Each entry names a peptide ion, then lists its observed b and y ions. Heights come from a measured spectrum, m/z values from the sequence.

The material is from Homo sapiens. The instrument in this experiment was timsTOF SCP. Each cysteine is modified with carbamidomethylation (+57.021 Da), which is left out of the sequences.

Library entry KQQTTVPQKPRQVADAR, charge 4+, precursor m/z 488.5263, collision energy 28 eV
- 246.156	1000 y2
- 361.183	203 y3
- 432.220	191 y4
- 456.754	617 y8(2+)
- 486.267	195 b4
- 520.802	258 y9(2+)
- 531.289	78 y5
- 584.831	215 y10(2+)
- 587.315	223 b5
- 633.357	465 y11(2+)
- 659.347	160 y6
- 682.891	137 y12(2+)
- 686.383	234 b6

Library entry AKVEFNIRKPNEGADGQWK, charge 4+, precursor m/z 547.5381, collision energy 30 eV
- 333.192	726 y2
- 428.250	497 b4
- 461.251	183 y3
- 518.272	719 y4
- 543.825	59 b9(2+)
- 551.252	425 y10(2+)
- 575.319	516 b5
- 592.351	59 b10(2+)
- 615.299	366 y11(2+)
- 633.299	1000 y5
- 689.362	562 b6
- 693.350	510 y12(2+)
- 704.336	405 y6
- 742.404	340 b13(2+)
- 749.892	353 y13(2+)
- 761.358	484 y7
- 777.923	268 b14(2+)
- 806.913	673 y14(2+)
- 880.447	333 y15(2+)
- 890.400	281 y8
- 944.969	340 y16(2+)
- 1004.443	72 y9

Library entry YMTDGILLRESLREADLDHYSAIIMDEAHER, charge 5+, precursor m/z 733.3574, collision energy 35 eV
- 295.111	507 b2
- 304.162	347 y2
- 321.154	417 y5(2+)
- 441.220	1000 y3
- 444.187	458 y7(2+)
- 500.729	389 y8(2+)
- 512.258	389 y4
- 532.284	215 b9(2+)
- 557.271	181 y9(2+)
- 568.207	76 b5
- 636.306	507 y11(2+)
- 641.300	438 y5
- 717.838	312 y12(2+)
- 756.327	312 y6
- 843.881	667 y14(2+)
- 887.368	125 y7
- 900.423	146 y15(2+)
- 1000.452	229 y8
- 1046.523	333 b18(2+)
- 1113.536	257 y9